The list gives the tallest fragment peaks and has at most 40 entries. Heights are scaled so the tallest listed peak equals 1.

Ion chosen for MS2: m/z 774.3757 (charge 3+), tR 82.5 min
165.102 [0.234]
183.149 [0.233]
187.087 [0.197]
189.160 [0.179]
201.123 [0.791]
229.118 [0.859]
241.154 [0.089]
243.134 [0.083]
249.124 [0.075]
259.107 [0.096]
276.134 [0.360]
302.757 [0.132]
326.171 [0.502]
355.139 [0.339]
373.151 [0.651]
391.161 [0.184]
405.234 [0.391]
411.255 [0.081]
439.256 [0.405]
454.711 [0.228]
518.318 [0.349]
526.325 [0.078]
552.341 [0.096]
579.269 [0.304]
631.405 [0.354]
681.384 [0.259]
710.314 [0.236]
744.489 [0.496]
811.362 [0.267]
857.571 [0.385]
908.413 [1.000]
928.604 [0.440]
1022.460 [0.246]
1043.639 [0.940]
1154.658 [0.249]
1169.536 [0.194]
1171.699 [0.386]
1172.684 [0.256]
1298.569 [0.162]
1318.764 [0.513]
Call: EGWVPIDILEFNPTMSSSNGK
Confidence in the match: fairly confident, 90%
Not ruled out: none close
Modified residues: none
Formula: C103H157N25O34S
Explained intensity: 38%
Backbone bonds with an ion: 8 of 20
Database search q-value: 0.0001
Residues the ladder does not order: E1-W3, V4-L9, S16-K21
Peak annotations: 326.171 is internal-PID | 355.139 is b3-H2O | 373.151 is b3 | 391.161 is internal-EFN | 439.256 is internal-PIDI | 454.711 is y9++ | 552.341 is internal-PIDIL | 579.269 is y6 | 681.384 is internal-PIDILE | 710.314 is y7 | 811.362 is y8 | 908.413 is y9 | 1022.460 is y10 | 1169.536 is y11 | 1298.569 is y12

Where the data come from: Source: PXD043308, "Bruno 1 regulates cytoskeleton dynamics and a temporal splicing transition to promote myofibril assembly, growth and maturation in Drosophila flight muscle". Sample from Drosophila melanogaster. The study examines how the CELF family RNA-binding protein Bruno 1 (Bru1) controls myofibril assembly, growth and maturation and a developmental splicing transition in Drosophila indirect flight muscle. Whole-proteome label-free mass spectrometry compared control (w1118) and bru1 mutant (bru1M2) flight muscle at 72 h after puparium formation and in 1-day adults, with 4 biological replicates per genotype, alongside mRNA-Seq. Experimental condition: material: flight muscle. enzyme=trypsin. Note that the data were acquired on Q Exactive HF with HCD fragmentation.